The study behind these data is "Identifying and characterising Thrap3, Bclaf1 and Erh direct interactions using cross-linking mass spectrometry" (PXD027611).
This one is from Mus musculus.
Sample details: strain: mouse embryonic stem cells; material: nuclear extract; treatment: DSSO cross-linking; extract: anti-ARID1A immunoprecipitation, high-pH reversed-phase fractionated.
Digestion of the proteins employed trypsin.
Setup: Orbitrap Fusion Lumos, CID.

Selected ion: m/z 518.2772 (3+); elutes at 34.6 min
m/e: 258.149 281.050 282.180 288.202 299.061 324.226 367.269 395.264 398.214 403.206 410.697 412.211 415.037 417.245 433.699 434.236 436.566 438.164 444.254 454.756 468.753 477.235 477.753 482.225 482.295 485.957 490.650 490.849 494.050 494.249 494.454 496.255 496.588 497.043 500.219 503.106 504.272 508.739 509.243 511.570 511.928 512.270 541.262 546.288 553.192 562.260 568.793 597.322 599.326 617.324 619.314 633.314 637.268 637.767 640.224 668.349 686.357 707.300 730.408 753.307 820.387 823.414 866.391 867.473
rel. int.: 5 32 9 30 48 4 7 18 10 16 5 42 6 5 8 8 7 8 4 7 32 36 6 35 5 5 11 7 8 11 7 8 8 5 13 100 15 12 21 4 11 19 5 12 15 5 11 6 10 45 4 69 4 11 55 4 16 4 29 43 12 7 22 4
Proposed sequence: RSQQVSHLAEELR (confidence 99%)
Modifications: none
Precursor mass error: -1.3 ppm
Bonds covered: 7 of 12
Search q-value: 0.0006
Order not shown by the fragments: R1-V5, L12-R13
Peak annotations: 288.202 is y2; 403.206 is b7-H2O++; 412.211 is b7++; 417.245 is y3; 434.236 is y7++; 468.753 is b8++; 477.753 is y8++; 504.272 is b9++; 512.270 is prec-H2O+++; 546.288 is y4; 568.793 is b10++; 599.326 is b5; 617.324 is y5; 633.314 is b11++; 668.349 is b6-H2O; 686.357 is b6; 730.408 is y6; 823.414 is b7; 867.473 is y7